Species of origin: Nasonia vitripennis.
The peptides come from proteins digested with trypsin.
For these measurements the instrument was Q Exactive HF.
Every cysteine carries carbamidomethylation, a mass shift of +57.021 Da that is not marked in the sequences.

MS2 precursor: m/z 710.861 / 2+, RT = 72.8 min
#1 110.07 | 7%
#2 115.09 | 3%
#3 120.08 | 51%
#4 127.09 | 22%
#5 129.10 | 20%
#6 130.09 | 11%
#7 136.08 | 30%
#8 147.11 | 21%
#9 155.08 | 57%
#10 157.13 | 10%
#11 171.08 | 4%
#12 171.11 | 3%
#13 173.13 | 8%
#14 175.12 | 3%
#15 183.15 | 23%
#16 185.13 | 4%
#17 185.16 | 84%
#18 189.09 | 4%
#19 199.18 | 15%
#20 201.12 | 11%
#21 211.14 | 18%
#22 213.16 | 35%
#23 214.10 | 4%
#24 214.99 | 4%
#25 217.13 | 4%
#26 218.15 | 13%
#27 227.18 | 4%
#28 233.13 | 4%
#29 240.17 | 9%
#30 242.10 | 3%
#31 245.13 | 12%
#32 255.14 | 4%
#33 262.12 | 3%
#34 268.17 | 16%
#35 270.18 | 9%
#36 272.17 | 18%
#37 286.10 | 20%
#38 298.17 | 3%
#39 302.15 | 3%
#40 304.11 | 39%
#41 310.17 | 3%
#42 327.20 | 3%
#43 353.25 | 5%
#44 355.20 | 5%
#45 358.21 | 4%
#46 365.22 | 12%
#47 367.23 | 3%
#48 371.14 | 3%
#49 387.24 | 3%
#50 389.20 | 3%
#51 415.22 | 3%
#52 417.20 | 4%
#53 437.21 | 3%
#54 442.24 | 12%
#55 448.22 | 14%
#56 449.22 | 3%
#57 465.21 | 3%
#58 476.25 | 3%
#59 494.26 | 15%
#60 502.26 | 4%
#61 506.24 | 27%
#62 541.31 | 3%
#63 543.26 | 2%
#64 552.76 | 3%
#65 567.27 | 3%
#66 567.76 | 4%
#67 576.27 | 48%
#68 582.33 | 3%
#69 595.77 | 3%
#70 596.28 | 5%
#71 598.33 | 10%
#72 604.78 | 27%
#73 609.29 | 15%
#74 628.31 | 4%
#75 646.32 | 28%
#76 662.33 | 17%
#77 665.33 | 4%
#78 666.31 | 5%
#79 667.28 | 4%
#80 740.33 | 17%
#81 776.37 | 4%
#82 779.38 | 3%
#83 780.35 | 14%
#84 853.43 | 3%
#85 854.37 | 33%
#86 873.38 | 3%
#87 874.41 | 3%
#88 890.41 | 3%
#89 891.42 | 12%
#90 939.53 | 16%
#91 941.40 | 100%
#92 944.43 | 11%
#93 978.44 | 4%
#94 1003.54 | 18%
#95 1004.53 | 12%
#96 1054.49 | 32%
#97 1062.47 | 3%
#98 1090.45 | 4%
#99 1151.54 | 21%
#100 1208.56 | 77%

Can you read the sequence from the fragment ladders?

Precursor m/z = 710.861, charge = 2+, neutral mass = 1419.707 Da.

y ions, from the C-terminus, starting at water plus a proton (19.018):
y1 147.11: +128.09 = K
y2 218.15: +71.04 = A
y3 365.22: +147.07 = F
y4 494.26: +129.04 = E
y5 609.29: +115.03 = D
y6 740.33: +131.04 = M
y7 854.37: +114.04 = N
y8 941.40: +87.03 = S
y9 1054.49: +113.09 = L/I
y10 1151.54: +97.05 = P
y11 1208.56: +57.02 = G
Subtract the last y ion from the whole peptide (MH+): 212.15 = tentatively L/I + V, order unknown

Stepping through the b ions from the N-terminus, beginning from a proton (1.007):
b2 213.16: +212.15 = tentatively L/I + V, order unknown
b3 270.18: +57.02 = G
b4 367.23: +97.05 = P

The steps fix [212.15 Da]GPLSNMDEFAK, where a mass stands for residues that they leave open. Each L may be isoleucine.

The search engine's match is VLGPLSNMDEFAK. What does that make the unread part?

The gap of 212.15 is VL, calculated 212.152.
Calculated mass 1419.707 Da; observed 1419.707 Da.

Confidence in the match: 99%
Fragment matches: F immonium at 120.08, internal GP-CO at 127.09, y1-H2O at 129.10, y1-NH3 at 130.09, y1 at 147.11, internal GP at 155.08, internal LG at 171.11, a2 at 185.16, y2-NH3 at 201.12, b2 at 213.16, y2 at 218.15, b3 at 270.18, internal PLS at 298.17, internal GPLS at 355.20, y3 at 365.22, b4 at 367.23, y4-H2O at 476.25, y4 at 494.26, internal PLSNM at 543.26, y10-H2O²⁺ at 567.27, y10-NH3²⁺ at 567.76, y10²⁺ at 576.27, y11-H2O²⁺ at 595.77, y11-NH3²⁺ at 596.28, y11²⁺ at 604.78, y5 at 609.29, y6 at 740.33, y7 at 854.37, y8 at 941.40, y9 at 1054.49, y10 at 1151.54, y11 at 1208.56
Probable co-eluting peptide: LPGFYSDYM(+15.99)FNNGVSM(+15.99)PR, 3+, precursor 709.65. Ions: y1 at 175.12, b2 at 211.14, b3 at 268.17, y2 at 272.17, y4 at 506.24, y6 at 662.33, b6 at 665.33, y7 at 776.37, b7 at 780.35, y8 at 890.41, b9 at 1090.45